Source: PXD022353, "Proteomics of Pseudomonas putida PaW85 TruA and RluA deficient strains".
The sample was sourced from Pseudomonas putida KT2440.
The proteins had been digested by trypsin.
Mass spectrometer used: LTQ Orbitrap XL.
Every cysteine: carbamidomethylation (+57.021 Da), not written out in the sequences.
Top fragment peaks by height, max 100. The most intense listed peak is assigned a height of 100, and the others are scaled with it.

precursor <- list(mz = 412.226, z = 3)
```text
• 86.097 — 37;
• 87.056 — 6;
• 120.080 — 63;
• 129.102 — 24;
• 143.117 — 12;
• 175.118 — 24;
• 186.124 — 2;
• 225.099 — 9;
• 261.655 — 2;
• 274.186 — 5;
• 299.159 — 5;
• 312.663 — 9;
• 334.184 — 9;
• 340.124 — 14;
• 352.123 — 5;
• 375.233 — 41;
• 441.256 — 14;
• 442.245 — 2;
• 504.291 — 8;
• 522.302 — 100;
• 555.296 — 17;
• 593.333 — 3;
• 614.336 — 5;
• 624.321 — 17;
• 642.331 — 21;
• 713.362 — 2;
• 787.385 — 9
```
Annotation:
mz,ion
86.097,imm L/I
87.056,a(1)
120.080,imm F
175.118,y(1)
261.655,y(4)²⁺
274.186,y(2)
312.663,b(6)-H2O²⁺
375.233,y(3)
441.256,b(4)
504.291,y(4)-H2O
522.302,y(4)
555.296,b(5)
593.333,y(5)
614.336,a(6)
624.321,b(6)-H2O
642.331,b(6)
713.362,b(7)
Shortlist:
1. NRGLNSAFTVR: 0.99
Mods: none; Theoretical neutral mass: 1233.6578 Da; Backbone bonds with an ion: 7 of 10; Protein match: Large ribosomal subunit protein bL19 (rplS, Q88MV3); Position in protein: 53-63; Protein's organism: Pseudomonas putida; Precursor neutral mass: 1233.656 Da; Order not shown by the fragments: N1-L4